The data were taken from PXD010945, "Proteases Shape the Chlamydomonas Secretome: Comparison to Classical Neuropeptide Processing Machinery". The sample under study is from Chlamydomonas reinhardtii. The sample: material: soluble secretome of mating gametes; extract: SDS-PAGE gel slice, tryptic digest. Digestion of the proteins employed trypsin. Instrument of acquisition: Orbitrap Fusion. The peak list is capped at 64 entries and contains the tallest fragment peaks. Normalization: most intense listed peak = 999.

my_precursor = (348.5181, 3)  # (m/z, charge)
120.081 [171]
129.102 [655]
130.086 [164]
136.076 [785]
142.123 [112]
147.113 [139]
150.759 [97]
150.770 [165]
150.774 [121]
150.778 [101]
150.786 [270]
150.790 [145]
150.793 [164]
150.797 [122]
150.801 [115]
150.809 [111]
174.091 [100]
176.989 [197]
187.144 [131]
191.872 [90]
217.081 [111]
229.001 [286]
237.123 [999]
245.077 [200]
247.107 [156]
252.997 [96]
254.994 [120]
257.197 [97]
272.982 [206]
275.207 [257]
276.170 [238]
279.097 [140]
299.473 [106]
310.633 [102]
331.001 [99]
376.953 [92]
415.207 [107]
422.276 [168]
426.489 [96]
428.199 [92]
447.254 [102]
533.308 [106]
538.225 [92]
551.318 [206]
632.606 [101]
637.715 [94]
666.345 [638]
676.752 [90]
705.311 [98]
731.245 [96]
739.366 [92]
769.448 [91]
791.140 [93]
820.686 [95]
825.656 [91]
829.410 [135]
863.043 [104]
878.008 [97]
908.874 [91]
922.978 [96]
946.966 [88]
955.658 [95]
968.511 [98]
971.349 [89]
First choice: LTYDEFKK
Posterior probability: 0.99
PTMs: none
Formula: C49H74N10O15
Precursor mass error: -1.0 ppm
Explained intensity: 35%
Source protein: EF-hand domain-containing protein (CHLRE_03g197500v5, A0A2K3DYQ5)
Measured neutral mass: 1042.532 Da
Residues whose order the peaks leave open: L1-T2
Ion assignments:
136.076 → imm. Y
129.102 → y1-H2O
666.345 → y5
275.207 → y2
551.318 → y4
120.081 → imm. F
422.276 → y3
130.086 → y1-NH3
147.113 → y1
829.410 → y6
187.144 → a2
415.207 → y6^2
533.308 → y4-H2O
257.197 → y2-H2O